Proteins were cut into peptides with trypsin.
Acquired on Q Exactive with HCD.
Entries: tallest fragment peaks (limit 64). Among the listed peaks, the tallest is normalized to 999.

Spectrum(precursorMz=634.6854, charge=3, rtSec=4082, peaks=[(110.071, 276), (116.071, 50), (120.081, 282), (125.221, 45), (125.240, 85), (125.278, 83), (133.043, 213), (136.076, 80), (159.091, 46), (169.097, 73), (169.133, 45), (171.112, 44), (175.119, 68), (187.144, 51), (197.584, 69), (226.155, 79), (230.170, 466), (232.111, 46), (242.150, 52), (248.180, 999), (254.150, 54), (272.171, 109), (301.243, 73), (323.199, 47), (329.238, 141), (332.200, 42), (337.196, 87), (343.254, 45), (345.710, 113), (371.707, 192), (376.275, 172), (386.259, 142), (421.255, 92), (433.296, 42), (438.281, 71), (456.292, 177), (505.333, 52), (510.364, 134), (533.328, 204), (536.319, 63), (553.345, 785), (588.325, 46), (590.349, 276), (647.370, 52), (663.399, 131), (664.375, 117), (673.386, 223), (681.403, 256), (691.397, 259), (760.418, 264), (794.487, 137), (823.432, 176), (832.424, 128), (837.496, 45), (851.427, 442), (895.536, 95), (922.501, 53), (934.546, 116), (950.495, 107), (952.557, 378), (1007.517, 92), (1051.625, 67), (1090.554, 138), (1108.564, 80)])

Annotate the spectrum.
{"116.07": "y1", "120.08": "imm(F)", "133.04": "imm(C(cam))", "169.10": "internal PA", "230.17": "tag ion", "242.15": "internal IQ", "272.17": "y2", "301.24": "a1", "329.24": "b1", "386.26": "b2", "438.28": "y4-18", "456.29": "y4", "505.33": "a3", "533.33": "b3", "536.32": "y5-17", "553.35": "y5", "590.35": "b4", "663.40": "a5", "664.38": "y6-17", "673.39": "b5-18", "681.40": "y6", "691.40": "b5", "794.49": "y7", "823.43": "a6", "851.43": "b6", "895.54": "y8", "922.50": "a7", "934.55": "y9-18", "950.50": "b7", "952.56": "y9", "1007.52": "b8", "1051.63": "y10", "1090.55": "b9-18", "1108.56": "b9"}

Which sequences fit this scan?
[TMT6plex]-VGFGTC[Carbamidomethyl]VGTIQPALRP
How sure: 0.99

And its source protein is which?
Fumarylacetoacetase (FAH, A0A8C5CDH8), residues 419 to 434.

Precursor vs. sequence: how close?
m/z (calc) = 634.6871; error = -2.7 ppm.